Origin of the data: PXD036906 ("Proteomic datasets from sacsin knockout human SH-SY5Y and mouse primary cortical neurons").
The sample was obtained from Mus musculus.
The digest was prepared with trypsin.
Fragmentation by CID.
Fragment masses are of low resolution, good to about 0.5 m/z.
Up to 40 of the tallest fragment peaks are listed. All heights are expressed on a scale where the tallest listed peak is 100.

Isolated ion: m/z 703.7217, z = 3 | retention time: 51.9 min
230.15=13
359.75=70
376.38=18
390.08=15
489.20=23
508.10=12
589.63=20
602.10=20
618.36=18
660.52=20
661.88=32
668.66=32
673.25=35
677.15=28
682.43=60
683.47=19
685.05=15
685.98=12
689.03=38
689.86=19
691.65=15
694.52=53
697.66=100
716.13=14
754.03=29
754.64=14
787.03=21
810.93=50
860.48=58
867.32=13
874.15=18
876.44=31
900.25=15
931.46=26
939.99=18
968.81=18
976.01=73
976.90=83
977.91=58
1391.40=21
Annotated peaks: 359.75 (y4^2), 390.08 (b1), 489.20 (b2), 589.63 (y8^2), 602.10 (b3), 618.36 (y9^2), 661.88 (y10^2), 716.13 (b4), 754.03 (y12^2), 787.03 (b5), 810.93 (y13^2), 860.48 (y14^2), 867.32 (b14^2), 874.15 (b6), 931.46 (b7), 1391.40 (b11)
Putative peptide: [TMT6plex]-C[Carbamidomethyl]VINASGPFTDSVRK[TMT6plex] 0.99
Elemental formula: C86[13C]8H155N23[15N]2O27S; Monoisotopic mass: 2108.1454 Da; Mass error: -1.0 ppm; Matched intensity: 36%; Bonds covered: 9 of 14; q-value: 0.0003; Measured neutral mass: 2108.143 Da; Order not fixed by the main ion series: P8-D11, S12-R14